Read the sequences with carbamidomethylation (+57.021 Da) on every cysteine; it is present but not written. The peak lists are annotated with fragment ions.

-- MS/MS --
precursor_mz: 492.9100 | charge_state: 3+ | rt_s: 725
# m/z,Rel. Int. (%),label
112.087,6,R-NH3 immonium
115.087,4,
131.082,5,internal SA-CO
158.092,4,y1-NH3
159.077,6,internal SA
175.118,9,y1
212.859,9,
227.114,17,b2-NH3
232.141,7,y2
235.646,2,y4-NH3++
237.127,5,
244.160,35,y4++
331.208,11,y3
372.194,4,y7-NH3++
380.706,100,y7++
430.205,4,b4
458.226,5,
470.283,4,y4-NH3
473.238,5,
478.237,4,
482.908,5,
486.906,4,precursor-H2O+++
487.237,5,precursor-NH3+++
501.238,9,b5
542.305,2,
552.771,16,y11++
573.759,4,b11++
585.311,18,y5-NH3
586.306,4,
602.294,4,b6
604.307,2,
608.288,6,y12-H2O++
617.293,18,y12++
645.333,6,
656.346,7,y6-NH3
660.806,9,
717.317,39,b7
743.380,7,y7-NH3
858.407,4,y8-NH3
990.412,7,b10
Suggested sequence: SREGATDSADRVGR
Confidence: 99%
Competing matches: none found
Elemental formula: C56H97N23O24
Precursor error: +0.3 ppm
Explained intensity: 86%
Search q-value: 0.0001
Organism: Dreissena polymorpha

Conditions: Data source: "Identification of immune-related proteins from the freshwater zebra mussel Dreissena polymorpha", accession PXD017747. Organism of origin: Dreissena polymorpha. Hemolymph centrifuged into hemocytes (Tri-reagent extraction) and plasma (acetone precipitation); short SDS-PAGE migration, single band, trypsin digestion; nanoLC C18 90 min gradient, Q Exactive HF data-dependent Top20, spectral counting. Protease used: trypsin. Measurements were performed with Q Exactive HF as the instrument.